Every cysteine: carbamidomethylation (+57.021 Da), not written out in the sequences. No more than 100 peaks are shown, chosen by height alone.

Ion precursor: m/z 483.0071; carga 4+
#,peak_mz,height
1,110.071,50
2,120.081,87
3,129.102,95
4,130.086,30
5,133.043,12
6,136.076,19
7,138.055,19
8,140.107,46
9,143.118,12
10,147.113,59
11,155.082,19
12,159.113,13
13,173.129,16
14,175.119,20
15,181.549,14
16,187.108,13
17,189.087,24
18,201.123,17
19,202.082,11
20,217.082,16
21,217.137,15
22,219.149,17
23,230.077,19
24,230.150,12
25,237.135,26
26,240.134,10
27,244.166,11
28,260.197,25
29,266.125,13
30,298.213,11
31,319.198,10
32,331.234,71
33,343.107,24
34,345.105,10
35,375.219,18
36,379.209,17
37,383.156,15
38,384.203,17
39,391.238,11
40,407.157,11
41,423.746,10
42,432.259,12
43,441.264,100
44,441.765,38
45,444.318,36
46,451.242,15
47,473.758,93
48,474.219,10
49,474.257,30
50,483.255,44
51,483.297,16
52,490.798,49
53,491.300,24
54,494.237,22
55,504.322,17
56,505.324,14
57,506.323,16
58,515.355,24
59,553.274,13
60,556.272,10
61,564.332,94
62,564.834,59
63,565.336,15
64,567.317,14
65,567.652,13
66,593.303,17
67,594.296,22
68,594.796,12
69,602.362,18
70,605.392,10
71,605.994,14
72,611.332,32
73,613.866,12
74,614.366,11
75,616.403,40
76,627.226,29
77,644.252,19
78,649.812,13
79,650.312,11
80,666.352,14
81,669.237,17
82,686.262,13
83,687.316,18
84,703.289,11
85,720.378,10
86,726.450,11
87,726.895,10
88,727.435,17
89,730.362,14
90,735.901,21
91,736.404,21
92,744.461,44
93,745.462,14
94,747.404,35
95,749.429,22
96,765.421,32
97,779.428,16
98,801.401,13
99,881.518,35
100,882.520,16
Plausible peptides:
* NDTKEDVFVHQTAIK[Propionyl]K	0.90
Calculated mass: 1928.0003 Da; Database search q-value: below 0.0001; Measured neutral mass: 1927.999 Da
Peak identities: 147.113 -> y1+, 331.234 -> y2+, 444.318 -> y3+, 515.355 -> y4+, 616.403 -> y5+, 744.461 -> y6+, 881.518 -> y7+, 441.264 -> y7++, 490.798 -> y8++, 564.332 -> y9++, 613.866 -> y10++, 735.901 -> y12++, 567.317 -> y14+++, 230.077 -> b2+, 703.289 -> b6+, 129.102 -> y1-H2O+, 130.086 -> y1-NH3+, 726.450 -> y6-H2O+, 727.435 -> y6-NH3+, 432.259 -> y7-H2O++, 726.895 -> y12-H2O++, 686.262 -> b6-NH3+, 202.082 -> a2+, 189.087 -> DT-CO internal, 217.082 -> DT internal, 230.150 -> TK internal, 237.135 -> VH internal, 266.125 -> HQ internal, 298.213 -> IK[Propionyl] internal, 384.203 -> FVH internal, 474.219 -> DTKE internal, 110.071 -> Imm-H, 120.081 -> Imm-F, 441.765 -> y7++ iso1, 491.300 -> y8++ iso1, 564.834 -> y9++ iso1, 565.336 -> y9++ iso2, 567.652 -> y14+++ iso1, 614.366 -> y10++ iso1, 736.404 -> y12++ iso1, 745.462 -> y6+ iso1, 882.520 -> y7+ iso1

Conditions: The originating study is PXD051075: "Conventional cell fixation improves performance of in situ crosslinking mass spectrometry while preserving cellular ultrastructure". The study covers Escherichia coli and Homo sapiens. The sample: strain: A549; material: cells; treatment: no fixation; dose: 1 mM labeling reagent; time: 30 min labeling; medium: Ham's F-12K with 10% FBS. Protein cleavage by trypsin. MS2 spectra: HCD, acquired on Orbitrap Eclipse.